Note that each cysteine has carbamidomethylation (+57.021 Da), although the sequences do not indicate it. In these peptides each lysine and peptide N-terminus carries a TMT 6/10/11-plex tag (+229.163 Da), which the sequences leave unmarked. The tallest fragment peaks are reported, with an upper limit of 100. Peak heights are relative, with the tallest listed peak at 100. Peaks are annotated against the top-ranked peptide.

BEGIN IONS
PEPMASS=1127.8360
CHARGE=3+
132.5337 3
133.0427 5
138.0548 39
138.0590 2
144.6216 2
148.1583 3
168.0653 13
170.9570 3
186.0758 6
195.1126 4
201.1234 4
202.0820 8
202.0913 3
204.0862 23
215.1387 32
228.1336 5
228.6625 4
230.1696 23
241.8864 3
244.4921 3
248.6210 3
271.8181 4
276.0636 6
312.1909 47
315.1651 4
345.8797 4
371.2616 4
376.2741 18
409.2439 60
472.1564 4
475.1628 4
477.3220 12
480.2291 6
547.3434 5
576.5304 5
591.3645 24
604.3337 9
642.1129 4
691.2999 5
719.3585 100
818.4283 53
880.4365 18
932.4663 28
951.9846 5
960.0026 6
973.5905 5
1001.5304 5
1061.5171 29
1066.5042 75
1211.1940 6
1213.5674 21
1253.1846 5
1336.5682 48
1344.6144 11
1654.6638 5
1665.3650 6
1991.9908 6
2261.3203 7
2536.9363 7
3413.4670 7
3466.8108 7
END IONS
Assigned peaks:
376.2741  y1
477.3220  y2
591.3645  y3
880.4365  y5
1066.5042  y7
1213.5674  y8
1344.6144  y9
604.3337  b3
719.3585  b4
818.4283  b5
932.4663  b6
1061.5171  b7
1336.5682  b9
202.0820  internal-NS
228.1336  internal-LN
276.0636  internal-CD
315.1651  internal-LNS
133.0427  imm C(cam)
230.1696  tag ion
Rank 1: TCIDVNECDLNSNICMFGECENTK
Posterior probability: 0.99
Lower-ranked matches: none
Modified residues: only the fixed ones | Theoretical neutral mass: 3380.4857 Da | Mass error: +0.1 ppm | Bond coverage: 13 of 23 | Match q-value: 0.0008 | From protein: Fibrillin-2 (FBN2, P35556) | Organism: Homo sapiens | Measured neutral mass: 3380.486 Da | Residues whose order the peaks leave open: T1-I3, C8-D9, L10-C15, G18-E19, C20-E21

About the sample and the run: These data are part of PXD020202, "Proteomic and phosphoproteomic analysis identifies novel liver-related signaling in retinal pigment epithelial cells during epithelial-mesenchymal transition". organism=Homo sapiens. Protein cleavage by trypsin. Instrument | Q Exactive. Fragment m/z values are singly charged equivalents where a charge could be assigned, and as recorded otherwise.